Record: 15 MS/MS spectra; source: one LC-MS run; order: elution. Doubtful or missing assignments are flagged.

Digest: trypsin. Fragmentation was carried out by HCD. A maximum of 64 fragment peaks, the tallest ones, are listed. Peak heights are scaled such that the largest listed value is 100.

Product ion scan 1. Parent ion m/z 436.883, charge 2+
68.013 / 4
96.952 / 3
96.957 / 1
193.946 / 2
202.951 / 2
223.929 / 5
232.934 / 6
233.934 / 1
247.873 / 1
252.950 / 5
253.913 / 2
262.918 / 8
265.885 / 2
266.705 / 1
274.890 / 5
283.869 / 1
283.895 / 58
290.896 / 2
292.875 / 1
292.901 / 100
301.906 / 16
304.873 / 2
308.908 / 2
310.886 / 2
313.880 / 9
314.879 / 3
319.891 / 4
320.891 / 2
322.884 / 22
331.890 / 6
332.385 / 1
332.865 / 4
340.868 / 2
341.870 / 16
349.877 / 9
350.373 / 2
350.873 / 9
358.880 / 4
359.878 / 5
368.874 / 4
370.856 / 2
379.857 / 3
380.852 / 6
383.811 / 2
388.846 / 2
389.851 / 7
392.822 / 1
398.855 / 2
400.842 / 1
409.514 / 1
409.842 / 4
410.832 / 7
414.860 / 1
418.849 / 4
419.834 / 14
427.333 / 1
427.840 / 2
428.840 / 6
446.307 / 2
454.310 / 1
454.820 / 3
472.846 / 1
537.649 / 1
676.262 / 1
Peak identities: none
Peptide call: unidentified

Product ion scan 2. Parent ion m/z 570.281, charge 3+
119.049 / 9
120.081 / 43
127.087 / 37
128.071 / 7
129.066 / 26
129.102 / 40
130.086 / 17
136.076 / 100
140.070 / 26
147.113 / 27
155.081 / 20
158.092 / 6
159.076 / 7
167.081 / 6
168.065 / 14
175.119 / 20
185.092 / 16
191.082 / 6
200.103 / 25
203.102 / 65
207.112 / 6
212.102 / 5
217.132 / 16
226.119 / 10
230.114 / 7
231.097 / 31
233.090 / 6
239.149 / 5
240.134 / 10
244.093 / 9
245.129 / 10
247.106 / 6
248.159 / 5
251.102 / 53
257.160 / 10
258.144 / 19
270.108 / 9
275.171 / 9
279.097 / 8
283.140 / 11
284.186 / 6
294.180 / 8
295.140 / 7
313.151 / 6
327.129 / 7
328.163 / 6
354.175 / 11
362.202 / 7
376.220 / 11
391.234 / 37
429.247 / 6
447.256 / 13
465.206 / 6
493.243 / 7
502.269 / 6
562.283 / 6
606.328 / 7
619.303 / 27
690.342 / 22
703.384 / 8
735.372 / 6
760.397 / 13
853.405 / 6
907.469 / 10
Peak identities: none
Peptide call: unidentified

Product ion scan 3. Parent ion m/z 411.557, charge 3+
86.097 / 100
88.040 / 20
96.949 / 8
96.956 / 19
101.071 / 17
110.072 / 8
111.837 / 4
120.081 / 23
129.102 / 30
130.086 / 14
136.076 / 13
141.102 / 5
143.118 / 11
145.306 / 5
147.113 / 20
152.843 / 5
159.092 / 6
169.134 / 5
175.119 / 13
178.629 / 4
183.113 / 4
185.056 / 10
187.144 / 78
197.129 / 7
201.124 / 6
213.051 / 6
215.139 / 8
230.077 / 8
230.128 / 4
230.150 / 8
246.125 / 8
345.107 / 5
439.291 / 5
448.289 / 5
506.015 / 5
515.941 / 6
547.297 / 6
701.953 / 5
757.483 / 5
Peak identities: none
Peptide call: no reliable match

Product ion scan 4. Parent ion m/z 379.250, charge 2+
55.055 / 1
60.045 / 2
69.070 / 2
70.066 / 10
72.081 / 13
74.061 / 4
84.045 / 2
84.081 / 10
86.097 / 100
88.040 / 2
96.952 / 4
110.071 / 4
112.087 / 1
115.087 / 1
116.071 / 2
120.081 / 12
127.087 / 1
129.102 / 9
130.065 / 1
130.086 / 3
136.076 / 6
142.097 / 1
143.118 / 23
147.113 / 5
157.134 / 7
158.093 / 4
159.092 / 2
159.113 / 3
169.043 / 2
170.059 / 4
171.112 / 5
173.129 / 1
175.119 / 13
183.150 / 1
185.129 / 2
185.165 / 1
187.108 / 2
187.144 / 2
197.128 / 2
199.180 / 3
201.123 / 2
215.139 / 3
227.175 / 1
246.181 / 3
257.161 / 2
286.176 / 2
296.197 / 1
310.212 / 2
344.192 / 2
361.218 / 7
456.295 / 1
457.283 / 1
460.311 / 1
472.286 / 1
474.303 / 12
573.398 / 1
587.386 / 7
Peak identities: none
Peptide call: not identified

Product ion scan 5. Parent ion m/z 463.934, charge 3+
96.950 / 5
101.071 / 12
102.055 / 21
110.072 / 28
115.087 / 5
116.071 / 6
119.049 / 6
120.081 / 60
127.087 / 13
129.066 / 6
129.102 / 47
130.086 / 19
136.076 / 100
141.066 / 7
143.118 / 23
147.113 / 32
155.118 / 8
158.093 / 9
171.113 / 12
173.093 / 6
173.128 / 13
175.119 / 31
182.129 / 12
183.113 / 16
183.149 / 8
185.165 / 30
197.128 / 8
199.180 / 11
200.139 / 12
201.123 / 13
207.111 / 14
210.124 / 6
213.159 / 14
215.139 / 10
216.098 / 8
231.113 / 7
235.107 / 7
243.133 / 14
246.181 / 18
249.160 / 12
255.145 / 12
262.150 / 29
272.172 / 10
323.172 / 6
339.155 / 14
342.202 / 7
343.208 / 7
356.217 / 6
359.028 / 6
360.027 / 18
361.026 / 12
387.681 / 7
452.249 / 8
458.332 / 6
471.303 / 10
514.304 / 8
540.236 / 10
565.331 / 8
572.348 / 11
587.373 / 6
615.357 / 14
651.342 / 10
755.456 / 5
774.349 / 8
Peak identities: none
Peptide call: unassigned

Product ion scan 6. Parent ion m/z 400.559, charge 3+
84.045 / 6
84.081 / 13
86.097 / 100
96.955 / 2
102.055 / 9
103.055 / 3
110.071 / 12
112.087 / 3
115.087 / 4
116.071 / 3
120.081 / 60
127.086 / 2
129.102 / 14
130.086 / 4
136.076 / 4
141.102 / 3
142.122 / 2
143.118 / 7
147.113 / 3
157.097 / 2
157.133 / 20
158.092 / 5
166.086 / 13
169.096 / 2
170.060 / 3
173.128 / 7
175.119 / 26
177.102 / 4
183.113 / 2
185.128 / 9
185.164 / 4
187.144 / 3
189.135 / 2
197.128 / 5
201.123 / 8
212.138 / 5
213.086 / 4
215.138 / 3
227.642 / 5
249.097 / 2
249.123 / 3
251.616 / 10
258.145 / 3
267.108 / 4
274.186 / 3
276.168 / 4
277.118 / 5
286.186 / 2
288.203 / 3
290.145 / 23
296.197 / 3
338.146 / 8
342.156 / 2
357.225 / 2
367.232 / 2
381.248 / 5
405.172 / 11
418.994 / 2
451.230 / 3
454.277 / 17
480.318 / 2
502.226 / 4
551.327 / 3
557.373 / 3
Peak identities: none
Peptide call: no reliable match

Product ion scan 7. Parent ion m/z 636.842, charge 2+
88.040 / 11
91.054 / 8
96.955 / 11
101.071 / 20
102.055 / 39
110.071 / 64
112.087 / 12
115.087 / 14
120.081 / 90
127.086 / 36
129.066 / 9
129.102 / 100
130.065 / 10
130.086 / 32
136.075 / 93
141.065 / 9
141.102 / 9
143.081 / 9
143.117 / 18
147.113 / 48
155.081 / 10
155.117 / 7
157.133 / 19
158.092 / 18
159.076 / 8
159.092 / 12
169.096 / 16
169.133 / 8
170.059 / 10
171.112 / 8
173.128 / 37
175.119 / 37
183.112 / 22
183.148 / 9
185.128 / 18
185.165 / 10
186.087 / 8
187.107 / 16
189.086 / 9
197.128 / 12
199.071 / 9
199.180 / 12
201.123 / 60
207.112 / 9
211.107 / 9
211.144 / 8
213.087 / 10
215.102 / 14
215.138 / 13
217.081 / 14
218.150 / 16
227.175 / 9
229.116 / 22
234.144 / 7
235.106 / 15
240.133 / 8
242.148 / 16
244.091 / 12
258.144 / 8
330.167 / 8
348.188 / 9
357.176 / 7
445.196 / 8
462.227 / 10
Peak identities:
mz,ion
147.113,y1
234.144,y2
348.188,y3
462.227,y4
229.116,b2
129.102,y1-H2O
130.086,y1-NH3
445.196,y4-NH3
211.107,b2-H2O
102.055,a1
201.123,a2
88.040,Imm-D
101.071,Imm-Q
Peptide call: EVLQDIINNSK
Reliability: low, 45%
Other candidates: something else - low, 55%

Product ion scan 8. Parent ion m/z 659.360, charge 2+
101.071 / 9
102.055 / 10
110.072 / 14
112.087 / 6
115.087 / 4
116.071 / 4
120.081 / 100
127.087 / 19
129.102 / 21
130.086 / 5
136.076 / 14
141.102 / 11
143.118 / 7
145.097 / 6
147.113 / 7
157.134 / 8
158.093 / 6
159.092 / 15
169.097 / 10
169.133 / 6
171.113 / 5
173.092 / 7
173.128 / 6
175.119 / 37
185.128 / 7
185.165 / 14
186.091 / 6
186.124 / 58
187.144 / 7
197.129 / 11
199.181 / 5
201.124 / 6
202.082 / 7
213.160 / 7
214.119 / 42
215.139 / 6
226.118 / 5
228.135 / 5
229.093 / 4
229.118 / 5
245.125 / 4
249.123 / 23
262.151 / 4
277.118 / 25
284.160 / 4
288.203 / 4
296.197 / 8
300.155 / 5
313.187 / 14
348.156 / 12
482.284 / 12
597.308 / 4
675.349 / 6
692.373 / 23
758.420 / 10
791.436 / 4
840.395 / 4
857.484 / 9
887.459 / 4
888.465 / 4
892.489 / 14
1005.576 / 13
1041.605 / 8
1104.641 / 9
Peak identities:
mz,ion
175.119,y1
758.420,y6
857.484,y7
1041.605,y9
277.118,b2
348.156,b3
158.093,y1-NH3
249.123,a2
102.055,Imm-E
112.087,Imm-R-NH3
120.081,Imm-F
Peptide call: FEALVNNLIER
Reliability: low, 55%
Other candidates: something else - low, 45%
Looks chimeric with: NVVLTVPVSFSR, charge 2, m/z 659.38; its peaks: b2 214.119, y2 262.151, b3 313.187, y6 692.373, y7 791.436, y8 892.489, y9 1005.576, y10 1104.641

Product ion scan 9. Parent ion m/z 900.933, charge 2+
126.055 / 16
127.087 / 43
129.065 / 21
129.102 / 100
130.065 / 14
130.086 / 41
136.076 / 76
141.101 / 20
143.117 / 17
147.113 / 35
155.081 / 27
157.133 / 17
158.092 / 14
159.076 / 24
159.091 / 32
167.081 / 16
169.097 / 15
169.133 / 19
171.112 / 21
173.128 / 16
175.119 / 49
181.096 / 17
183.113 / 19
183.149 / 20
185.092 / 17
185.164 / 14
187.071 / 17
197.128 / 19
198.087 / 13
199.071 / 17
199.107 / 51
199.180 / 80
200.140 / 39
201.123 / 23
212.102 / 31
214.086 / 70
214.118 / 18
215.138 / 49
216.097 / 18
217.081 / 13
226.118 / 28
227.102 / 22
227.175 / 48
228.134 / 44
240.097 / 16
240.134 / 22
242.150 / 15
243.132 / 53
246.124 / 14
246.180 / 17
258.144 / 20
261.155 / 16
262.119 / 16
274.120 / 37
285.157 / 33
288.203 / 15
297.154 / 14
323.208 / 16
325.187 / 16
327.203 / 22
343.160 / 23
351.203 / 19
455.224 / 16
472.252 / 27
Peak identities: none
Peptide call: unassigned

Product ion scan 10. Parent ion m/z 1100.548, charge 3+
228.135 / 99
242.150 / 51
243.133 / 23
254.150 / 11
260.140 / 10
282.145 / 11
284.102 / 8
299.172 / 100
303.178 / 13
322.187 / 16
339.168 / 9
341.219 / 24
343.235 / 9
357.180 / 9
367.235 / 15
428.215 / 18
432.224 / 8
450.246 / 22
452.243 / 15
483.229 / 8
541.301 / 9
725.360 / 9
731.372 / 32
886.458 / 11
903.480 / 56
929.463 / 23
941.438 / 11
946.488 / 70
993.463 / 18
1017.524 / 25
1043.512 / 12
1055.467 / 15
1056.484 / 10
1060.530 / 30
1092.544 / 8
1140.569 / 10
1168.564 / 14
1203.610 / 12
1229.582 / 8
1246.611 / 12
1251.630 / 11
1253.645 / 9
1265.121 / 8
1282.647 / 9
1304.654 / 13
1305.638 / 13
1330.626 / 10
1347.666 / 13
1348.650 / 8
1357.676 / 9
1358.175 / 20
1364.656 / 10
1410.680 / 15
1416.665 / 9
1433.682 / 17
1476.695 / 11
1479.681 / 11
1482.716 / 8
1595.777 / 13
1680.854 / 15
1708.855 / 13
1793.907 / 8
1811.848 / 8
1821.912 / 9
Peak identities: none
Peptide call: no confident match

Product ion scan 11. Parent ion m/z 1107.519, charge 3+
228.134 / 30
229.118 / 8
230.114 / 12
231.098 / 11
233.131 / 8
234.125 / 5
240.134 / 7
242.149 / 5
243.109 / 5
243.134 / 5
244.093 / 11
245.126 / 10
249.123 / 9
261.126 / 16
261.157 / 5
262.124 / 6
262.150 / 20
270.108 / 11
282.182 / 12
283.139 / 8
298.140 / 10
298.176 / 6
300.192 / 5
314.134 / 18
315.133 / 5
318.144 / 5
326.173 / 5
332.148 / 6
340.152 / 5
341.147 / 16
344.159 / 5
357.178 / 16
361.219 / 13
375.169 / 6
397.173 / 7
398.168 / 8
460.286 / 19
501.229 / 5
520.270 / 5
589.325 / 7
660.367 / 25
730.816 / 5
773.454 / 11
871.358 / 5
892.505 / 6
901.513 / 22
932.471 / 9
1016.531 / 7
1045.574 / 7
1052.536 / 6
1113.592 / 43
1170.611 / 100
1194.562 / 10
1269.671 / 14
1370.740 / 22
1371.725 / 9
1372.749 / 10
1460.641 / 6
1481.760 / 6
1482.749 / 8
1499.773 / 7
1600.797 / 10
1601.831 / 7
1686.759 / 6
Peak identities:
mz,ion
262.150,y2
361.219,y3
460.286,y4
589.325,y5
660.367,y6
773.454,y7
901.513,y8
1016.531,y9
1113.592,y10
1170.611,y11
1269.671,y12
1370.740,y13
1499.773,y14
1600.797,y15
228.134,b2
357.178,b3
501.229,b5
1460.641,b14
245.126,y2-NH3
1481.760,y14-H2O
1482.749,y14-NH3
340.152,b3-NH3
397.173,b4-NH3
871.358,b9-NH3
229.118,internal EV
231.098,internal TE
233.131,internal LM(ox)-CO
242.149,internal QI
243.134,internal LE
244.093,internal EN
261.126,internal LM(ox)
270.108,internal GPD
341.147,internal PDQ
375.169,internal NLM(ox)
398.168,internal GPDQ
Peptide call: NLEGSTDGNTDENLM(ox)LTETVGPDQIAEVVSR
Reliability: very high, 99%
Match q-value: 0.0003 | Order taken from the database: N1-L2, G4-S5, T6-L14, M15-L16, S30-R31

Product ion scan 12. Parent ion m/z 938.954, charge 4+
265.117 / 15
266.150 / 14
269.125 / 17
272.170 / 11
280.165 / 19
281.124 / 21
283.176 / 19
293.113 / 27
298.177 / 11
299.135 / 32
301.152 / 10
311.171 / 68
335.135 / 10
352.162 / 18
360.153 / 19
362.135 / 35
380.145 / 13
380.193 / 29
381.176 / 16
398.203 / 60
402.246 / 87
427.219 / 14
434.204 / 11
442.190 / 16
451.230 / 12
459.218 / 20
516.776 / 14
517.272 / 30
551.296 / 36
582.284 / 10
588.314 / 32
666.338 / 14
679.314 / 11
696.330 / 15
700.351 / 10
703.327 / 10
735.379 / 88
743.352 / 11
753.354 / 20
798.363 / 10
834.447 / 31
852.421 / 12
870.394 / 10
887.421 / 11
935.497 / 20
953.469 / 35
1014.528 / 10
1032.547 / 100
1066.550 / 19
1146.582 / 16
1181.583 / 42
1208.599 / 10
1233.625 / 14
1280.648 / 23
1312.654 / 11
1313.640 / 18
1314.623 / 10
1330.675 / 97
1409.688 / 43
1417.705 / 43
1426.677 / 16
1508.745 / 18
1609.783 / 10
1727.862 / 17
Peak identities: none
Peptide call: no reliable match

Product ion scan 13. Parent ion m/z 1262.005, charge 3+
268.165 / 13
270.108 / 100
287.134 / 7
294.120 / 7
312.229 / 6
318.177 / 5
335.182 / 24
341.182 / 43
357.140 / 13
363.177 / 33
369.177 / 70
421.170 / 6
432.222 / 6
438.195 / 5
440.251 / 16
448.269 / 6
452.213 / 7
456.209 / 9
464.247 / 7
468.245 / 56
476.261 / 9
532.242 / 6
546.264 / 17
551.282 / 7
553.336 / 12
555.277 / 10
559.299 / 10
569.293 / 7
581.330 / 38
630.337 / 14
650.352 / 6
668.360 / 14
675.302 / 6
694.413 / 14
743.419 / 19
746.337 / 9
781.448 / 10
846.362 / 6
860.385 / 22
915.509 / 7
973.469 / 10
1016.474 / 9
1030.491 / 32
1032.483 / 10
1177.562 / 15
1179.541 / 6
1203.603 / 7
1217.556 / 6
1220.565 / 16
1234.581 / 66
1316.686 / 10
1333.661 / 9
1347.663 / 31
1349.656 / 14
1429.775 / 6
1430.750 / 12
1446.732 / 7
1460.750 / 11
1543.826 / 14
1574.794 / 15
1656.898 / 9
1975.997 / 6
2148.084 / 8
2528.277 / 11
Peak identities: none
Peptide call: unassigned

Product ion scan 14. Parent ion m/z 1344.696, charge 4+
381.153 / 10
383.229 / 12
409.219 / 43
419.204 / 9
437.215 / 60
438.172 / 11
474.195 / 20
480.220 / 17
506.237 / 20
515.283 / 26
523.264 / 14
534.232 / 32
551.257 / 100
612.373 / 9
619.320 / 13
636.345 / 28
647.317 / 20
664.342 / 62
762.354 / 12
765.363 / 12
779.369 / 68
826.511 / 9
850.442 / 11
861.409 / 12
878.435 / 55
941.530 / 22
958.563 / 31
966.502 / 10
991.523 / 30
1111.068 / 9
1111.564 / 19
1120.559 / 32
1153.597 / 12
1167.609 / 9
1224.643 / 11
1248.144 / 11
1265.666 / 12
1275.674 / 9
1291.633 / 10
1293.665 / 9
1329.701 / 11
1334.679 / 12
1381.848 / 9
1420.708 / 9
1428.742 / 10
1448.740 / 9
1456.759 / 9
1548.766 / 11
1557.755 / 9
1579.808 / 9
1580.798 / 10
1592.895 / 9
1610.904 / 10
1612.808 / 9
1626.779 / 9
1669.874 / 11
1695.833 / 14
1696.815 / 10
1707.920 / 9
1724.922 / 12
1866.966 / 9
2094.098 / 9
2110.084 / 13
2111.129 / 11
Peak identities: none
Peptide call: no peptide assigned

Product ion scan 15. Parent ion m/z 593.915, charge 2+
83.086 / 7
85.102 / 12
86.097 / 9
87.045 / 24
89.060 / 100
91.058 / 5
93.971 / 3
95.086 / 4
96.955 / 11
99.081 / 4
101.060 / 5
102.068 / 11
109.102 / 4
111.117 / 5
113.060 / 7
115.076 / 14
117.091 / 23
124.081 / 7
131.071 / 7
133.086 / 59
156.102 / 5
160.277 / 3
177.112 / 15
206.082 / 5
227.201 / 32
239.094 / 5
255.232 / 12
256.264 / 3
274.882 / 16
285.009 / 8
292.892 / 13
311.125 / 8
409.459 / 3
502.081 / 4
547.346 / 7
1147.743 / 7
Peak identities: none
Peptide call: no reliable match